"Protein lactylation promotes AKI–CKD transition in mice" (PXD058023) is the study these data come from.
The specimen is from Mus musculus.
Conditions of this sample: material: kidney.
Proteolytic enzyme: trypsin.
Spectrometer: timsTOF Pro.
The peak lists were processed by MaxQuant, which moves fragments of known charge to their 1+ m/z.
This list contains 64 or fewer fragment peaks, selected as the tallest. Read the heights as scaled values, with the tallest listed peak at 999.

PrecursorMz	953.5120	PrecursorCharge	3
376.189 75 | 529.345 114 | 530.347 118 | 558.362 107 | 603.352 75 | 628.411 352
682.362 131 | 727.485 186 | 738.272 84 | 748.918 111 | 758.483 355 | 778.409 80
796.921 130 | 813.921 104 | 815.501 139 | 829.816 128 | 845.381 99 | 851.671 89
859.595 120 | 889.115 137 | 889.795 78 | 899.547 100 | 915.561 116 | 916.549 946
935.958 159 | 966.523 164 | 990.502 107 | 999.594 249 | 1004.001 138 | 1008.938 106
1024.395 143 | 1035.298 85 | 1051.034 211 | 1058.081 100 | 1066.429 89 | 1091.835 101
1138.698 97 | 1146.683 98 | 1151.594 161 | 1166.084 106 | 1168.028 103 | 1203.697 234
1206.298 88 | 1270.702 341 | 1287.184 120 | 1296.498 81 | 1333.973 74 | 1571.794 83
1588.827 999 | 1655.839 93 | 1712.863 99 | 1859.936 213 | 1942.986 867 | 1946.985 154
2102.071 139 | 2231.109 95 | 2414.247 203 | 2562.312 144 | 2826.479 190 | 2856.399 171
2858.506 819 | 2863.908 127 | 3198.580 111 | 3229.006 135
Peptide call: VVVFLK(+72.02)GTPEQPQC(+57.02)GFSNAVVQILR (confidence 85%)
Modifications: lactylation on K6 and carbamidomethylation on C14
Chemical formula: C129H208N34O37S
Monoisotopic mass: 2857.5160 Da
Intensity explained: 59%
Backbone bonds with an ion: 14 of 24
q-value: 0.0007
Species: Mus musculus
Order not fixed by the main ion series: V1-F4, P9-Q11, P12-Q13, N18-A19, Q22-R25
Annotation: 529.345 [y4], 558.362 [b5], 628.411 [y5], 682.362 [y12²⁺], 727.485 [y6], 758.483 [b6], 815.501 [b7], 916.549 [b8], 999.594 [y9], 1051.034 [y19²⁺], 1203.697 [y11], 1270.702 [b11], 1571.794 [y14-NH3], 1588.827 [y14], 1655.839 [b14], 1712.863 [b15], 1859.936 [b16], 1942.986 [y17], 1946.985 [b17], 2231.109 [b20], 2414.247 [y21], 2858.506 [p]